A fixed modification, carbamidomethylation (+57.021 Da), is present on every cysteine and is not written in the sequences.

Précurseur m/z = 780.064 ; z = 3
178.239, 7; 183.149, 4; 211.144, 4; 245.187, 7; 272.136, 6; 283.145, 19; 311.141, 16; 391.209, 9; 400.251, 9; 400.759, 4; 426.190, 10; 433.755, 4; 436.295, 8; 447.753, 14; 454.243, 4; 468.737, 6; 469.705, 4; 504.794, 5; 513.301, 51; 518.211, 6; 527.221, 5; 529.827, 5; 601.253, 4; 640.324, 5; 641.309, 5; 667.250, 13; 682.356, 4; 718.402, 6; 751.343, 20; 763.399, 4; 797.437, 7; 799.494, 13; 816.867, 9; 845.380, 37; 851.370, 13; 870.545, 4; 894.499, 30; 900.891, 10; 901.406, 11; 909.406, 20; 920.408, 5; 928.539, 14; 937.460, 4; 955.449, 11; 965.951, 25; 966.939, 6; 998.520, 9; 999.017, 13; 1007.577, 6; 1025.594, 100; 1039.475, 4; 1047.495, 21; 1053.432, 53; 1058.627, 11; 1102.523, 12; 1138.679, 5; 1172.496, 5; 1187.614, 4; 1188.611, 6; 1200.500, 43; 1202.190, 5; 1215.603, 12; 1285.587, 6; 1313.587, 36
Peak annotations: y2 245.187, y6 718.402, y8 928.539, y9 1025.594, y9++ 513.301, y10 1138.679, b2 272.136, b5 667.250, b7 851.370, b7++ 426.190, b8++ 469.705, b9 1053.432, b9++ 527.221, b10 1200.500, b11 1313.587, b18++ 1047.495, y9-H2O 1007.577, b4-H3PO4 454.243, b6-H3PO4 682.356, b9-H3PO4 955.449, b9-H2O++ 518.211, b10-H3PO4 1102.523, b11-H3PO4 1215.603, b18-H3PO4++ 998.520, a11 1285.587, int(LP-CO) 183.149, int(LP) 211.144, int(PPIK) 436.295, b18-H3PO4++ isotope 999.017
Candidate peptides:
1. RDS(+79.97)LDLASDFLPPIKETDLL	99%
Mods: phosphorylation on S3
Molecular formula: C101H165N24O37P
Explained intensity: 58%
Bonds covered: 10 of 19
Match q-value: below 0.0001
Organism: Mus musculus
Neutral mass: 2337.170 Da

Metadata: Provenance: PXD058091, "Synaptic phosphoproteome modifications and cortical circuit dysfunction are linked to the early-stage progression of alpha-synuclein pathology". Sample origin: Mus musculus. Sample details: strain: C57; material: sensorimotor cortex homogenate; treatment: alpha-synuclein preformed fibrils; time: 3 months post-injection; extract: phosphopeptide enrichment (PolyMAC). The digest was prepared with trypsin. Instrument = Orbitrap Fusion Lumos; fragmentation = HCD.